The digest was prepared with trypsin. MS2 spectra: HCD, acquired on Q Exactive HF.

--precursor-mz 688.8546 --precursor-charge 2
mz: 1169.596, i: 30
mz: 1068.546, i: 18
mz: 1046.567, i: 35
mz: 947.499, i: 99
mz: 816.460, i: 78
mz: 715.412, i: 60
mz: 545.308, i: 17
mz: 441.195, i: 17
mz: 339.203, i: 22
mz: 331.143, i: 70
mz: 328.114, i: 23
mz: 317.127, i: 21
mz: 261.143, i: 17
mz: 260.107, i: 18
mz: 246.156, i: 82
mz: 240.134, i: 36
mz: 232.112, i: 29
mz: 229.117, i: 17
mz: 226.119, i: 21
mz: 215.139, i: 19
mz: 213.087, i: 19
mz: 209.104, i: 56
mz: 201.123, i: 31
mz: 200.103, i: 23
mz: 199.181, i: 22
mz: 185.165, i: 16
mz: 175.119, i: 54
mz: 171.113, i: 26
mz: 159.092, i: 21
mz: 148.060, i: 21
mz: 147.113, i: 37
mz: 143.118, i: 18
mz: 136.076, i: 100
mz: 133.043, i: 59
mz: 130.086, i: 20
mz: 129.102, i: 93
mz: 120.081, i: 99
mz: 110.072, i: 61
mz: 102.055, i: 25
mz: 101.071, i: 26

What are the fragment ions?
y1 175.119
y2 246.156
y5 545.308
y7 715.412
y8 816.460
y9 947.499
y10 1046.567
b2 171.113
b3 331.143
a2 143.118
int GC(+57.02)V 317.127
imm. C(cam) 133.043

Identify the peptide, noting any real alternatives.
IGC(+57.02)VMTGLIADAR
P(correct): 99%

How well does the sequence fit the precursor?
theoretical_mz=688.8549; error=-0.4 ppm.

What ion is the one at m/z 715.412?
m/z 715.412 is y7: the last 7 residues (GLIADAR), charge 1+.

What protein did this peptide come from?
Proteasome subunit alpha type (pdam_00002853, A0A3M6U8Y8, Pocillopora damicornis), residues 76 to 88 (other genes whose proteins hold it: 1).

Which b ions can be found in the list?
b2 and b3.